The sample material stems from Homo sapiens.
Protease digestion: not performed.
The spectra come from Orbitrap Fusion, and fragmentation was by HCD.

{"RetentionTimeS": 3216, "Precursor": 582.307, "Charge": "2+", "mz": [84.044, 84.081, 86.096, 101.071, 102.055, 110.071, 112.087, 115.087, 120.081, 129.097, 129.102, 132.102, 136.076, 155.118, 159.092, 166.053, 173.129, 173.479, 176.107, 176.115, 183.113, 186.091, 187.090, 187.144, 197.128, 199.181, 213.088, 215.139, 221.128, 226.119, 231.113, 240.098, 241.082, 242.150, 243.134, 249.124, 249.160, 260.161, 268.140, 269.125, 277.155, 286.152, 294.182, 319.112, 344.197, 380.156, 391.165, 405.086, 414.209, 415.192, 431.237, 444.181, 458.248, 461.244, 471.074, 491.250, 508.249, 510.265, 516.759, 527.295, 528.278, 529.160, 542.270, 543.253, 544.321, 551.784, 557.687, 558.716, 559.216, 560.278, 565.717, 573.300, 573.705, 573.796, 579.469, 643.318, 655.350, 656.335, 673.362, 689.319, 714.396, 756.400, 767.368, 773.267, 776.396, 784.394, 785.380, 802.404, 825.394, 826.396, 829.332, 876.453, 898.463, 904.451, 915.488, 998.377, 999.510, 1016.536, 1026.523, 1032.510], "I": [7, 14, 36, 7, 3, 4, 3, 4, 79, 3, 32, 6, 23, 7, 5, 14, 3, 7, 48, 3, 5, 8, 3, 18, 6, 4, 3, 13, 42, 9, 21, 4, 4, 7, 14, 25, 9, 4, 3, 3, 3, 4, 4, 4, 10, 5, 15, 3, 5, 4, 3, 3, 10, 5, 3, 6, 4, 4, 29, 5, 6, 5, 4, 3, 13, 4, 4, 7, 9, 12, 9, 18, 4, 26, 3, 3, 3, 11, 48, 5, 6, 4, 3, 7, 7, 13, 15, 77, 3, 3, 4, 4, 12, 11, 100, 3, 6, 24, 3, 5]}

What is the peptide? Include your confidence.
FTLEERQQL
Conf.: 0.99

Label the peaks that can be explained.
y1 at 132.102; y2 at 260.161; y4 at 544.321; y5 at 673.362; y6 at 802.404; y7 at 915.488; y7^2 at 458.248; y8 at 1016.536; b2 at 249.124; b4 at 491.250; b6 at 776.396; b7 at 904.451; b8 at 1032.510; b8^2 at 516.759; y2-18 at 242.150; y2-17 at 243.134; y4-17 at 527.295; y5-18 at 655.350; y5-17 at 656.335; y6-18 at 784.394; y6-17 at 785.380; y7-17 at 898.463; y8-17 at 999.510; b2-18 at 231.113; b3-18 at 344.197; b8-17^2 at 508.249; a2 at 221.128; a7 at 876.453; precursor-18^2 at 573.300; precursor-17^2 at 573.796; int(TL-28) at 187.144; int(TL-18) at 197.128; int(TL) at 215.139; int(ER-18) at 268.140; int(ER) at 286.152; int(ERQ) at 414.209; int(EER) at 415.192; int(LEER) at 528.278; int(ERQQ) at 542.270; int(EERQ) at 543.253; Imm-E-18 at 84.044; Imm-L/I at 86.096; Imm-Q at 101.071; Imm-E at 102.055; Imm-R-17 at 112.087; Imm-F at 120.081

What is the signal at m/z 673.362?
The annotation at m/z 673.362 is y5, which stands for the last 5 residues (ERQQL), charge 1+.

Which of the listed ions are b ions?
b2, b4, b6, b7 and b8.

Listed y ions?
y1, y2, y4, y5, y6, y7 and y8.

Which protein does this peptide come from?
NADP-dependent malic enzyme (ME1, P48163), residues 30 to 38.